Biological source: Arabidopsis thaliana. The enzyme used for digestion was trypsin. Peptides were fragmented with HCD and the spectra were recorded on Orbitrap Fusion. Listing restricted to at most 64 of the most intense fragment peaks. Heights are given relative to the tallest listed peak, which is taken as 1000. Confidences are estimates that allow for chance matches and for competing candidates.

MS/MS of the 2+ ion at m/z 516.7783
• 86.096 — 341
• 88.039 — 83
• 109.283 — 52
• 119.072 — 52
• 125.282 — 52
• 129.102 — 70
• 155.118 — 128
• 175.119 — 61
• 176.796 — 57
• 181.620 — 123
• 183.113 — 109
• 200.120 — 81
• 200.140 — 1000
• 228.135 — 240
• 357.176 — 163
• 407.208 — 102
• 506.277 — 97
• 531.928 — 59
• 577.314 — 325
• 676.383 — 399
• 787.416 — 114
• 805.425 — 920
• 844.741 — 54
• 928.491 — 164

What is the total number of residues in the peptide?
9 residues.

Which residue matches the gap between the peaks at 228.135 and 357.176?
The gap equals 129.041 and corresponds to glutamate (E), which has a residue mass of 129.043.

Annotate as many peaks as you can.
200.140 -> a2, 805.425 -> y7, 676.383 -> y6, 86.096 -> immonium L/I, 577.314 -> y5, 228.135 -> b2, 357.176 -> b3, 787.416 -> y7-18, 407.208 -> y3, 506.277 -> y4, 175.119 -> y1

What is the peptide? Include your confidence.
1. NIEVAVMTR	near certain

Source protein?
Proteasome subunit alpha type-7-B (PAD2, O24616), residues 204 to 212 (not unique: other genes encoding it, 4).

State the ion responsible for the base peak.
m/z 200.140: a2, the first 2 residues (NI), charge 1+, minus CO.

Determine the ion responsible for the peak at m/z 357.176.
mz=357.176; ion=b3; description=the first 3 residues (NIE), charge 1+